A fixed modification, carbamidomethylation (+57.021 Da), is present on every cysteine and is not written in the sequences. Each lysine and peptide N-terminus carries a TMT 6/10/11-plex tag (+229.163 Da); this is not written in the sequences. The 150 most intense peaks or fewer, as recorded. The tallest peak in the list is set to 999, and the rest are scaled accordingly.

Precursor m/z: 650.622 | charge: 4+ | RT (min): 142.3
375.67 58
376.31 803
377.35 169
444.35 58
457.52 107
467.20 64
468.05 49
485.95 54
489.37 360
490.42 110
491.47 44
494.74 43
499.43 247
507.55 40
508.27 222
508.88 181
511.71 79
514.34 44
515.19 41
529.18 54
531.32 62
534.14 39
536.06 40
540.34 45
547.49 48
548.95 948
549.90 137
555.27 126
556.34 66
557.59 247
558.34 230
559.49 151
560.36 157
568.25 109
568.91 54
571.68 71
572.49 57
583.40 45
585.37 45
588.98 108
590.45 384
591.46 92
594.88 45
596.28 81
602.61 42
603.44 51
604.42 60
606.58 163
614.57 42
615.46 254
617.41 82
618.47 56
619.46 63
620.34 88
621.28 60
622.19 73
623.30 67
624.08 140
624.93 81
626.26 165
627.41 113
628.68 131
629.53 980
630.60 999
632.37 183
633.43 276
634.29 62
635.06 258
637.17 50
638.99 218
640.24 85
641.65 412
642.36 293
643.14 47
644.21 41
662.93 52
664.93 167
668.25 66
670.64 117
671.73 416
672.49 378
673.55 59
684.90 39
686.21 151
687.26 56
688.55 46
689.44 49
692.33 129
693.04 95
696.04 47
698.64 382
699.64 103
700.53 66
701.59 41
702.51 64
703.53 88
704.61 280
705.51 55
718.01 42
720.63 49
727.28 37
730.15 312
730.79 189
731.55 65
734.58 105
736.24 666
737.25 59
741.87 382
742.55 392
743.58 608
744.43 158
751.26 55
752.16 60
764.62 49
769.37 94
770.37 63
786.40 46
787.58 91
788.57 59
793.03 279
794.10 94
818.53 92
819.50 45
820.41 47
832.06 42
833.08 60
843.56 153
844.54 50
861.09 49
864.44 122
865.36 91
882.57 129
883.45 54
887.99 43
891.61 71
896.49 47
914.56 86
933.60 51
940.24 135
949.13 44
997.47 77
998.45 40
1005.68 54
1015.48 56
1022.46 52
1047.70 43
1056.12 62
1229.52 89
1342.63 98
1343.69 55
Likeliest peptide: TILS[+27.9949]NQTVDIPENVDITLK
Estimated confidence: 0.65
Other candidates: T[+27.9949]ILSNQTVDIPENVDITLK, 0.20
Too few site-determining ions to place the modification firmly.
From protein: Large ribosomal subunit protein uL6 (RPL9, P32969); Organism: Homo sapiens; Observed mass: 2598.459 Da
Matched peaks (first sequence):
y1: 376.31
y2: 489.37
y3: 590.45
y4: 703.53
y5: 818.53
y9(2+): 629.53
y10(2+): 686.21
y11(2+): 743.58
y12(2+): 793.03
y13(2+): 843.56
b2: 444.35
b5: 786.40
b6: 914.56
b9(2+): 615.46
b10(2+): 671.73
b9-H2O(2+): 606.58
b14-H2O(2+): 882.57
b15-H2O(2+): 940.24
y1 13C: 377.35
y2 13C: 490.42
y3 13C: 591.46
y5 13C: 819.50

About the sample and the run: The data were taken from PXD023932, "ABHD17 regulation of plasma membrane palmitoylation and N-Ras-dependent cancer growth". Source species: Homo sapiens. The sample was digested using trypsin. Fragmentation mode: CID. Fragment tolerance: 0.5 m/z.